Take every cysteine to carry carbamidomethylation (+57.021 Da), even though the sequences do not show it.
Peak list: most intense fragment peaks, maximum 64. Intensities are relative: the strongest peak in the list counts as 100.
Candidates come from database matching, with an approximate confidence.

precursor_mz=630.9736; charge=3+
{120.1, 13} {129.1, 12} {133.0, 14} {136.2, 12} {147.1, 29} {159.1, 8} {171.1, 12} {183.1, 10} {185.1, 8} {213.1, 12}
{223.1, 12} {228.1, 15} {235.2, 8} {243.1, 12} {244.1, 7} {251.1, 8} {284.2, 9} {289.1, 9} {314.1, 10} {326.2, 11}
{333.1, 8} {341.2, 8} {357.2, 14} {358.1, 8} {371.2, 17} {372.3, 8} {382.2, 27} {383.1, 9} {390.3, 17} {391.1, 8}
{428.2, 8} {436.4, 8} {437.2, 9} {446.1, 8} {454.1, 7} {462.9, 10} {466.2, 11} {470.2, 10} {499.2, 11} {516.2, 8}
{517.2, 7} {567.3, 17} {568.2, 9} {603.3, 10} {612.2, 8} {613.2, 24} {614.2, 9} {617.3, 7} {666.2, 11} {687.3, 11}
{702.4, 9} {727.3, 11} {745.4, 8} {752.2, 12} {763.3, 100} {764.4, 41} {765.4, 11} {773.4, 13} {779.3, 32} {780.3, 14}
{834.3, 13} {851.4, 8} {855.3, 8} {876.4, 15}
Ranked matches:
- INEPICQCLPGYLGEK: firm
Modified residues: only the fixed ones | Explained intensity: 44% | Cleavages seen: 12 of 15 | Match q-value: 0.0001 | Source protein: Slit homolog 2 protein (Slit2, Q9R1B9) | Residues: 1132-1147 | Species: Mus musculus | Residues the ladder does not order: I1-N2, G11-Y12, G14-E15
Assigned peaks: 136.2 = immonium Y, 147.1 = y1, 228.1 = b2, 333.1 = y3, 357.2 = b3, 382.2 = y7²⁺, 437.2 = b4-NH3, 446.1 = y4, 454.1 = b4, 499.2 = b8-H2O²⁺, 567.3 = b5, 613.2 = b10²⁺, 666.2 = y6, 727.3 = b6, 745.4 = y7-H2O, 763.3 = y7, 764.4 = y7 M+1, 855.3 = b7, 876.4 = y8

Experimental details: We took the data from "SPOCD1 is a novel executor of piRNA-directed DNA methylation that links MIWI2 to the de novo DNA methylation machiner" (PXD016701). The sample originates from Mus musculus. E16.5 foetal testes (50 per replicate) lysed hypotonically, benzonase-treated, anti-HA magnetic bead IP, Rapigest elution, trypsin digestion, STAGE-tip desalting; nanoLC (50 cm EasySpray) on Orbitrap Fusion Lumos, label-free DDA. Sample details: material: foetal testis; time: embryonic day 16.5; genotype: Spocd1 HA-tagged (Spocd1HA/+); treatment: benzonase; extract: anti-HA immunoprecipitation. Proteins were digested with trypsin. Measured on Orbitrap Fusion Lumos (HCD). Fragments were measured at unit resolution, so match them within 0.5 m/z.